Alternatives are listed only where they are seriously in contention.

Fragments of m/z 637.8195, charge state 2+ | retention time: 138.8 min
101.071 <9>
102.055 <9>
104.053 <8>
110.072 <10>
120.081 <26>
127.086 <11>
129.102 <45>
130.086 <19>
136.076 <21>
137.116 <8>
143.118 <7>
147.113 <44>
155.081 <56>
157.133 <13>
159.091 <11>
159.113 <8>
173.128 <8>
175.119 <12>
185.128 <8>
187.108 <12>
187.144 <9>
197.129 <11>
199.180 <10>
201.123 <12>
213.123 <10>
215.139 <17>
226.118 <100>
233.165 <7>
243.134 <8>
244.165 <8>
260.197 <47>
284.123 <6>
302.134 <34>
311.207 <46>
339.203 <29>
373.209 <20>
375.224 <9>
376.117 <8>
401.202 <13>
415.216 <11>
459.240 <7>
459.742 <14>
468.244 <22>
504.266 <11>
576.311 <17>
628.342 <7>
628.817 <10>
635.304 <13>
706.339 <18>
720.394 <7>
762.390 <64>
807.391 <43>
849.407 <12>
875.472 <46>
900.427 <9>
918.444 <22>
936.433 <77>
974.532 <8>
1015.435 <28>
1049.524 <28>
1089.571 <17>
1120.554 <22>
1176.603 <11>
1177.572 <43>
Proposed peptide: PGAIETAMEDLK (firm, 99%)
Formula: C54H91N13O20S
Error: +1.6 ppm
Intensity explained: 64%
Protein: Tumor protein p63-regulated gene 1 protein (TPRG1, Q6ZUI0)
Species: Homo sapiens
Measured neutral mass: 1273.624 Da
Order not shown by the fragments: none
Marked peaks:
226.118 → b3
936.433 → y8
155.081 → b2
260.197 → y2
311.207 → a4
129.102 → y1-H2O
147.113 → y1
1177.572 → y11
807.391 → y7
302.134 → internal-ETA
339.203 → b4
1049.524 → y9
1015.435 → b10
1120.554 → y10
468.244 → b5
130.086 → y1-NH3
706.339 → y6
215.139 → internal-IE-CO
157.133 → internal-AI-CO
635.304 → y5
504.266 → y4
127.086 → a2
415.216 → internal-AIET
628.817 → parent-H2O²⁺
102.055 → Imm-E
375.224 → y3
243.134 → internal-IE
185.128 → internal-AI
104.053 → Imm-M
376.117 → internal-MED
284.123 → internal-ETA-H2O

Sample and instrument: Organism of origin: Homo sapiens. Proteolysis: trypsin. The fragmentation method was HCD.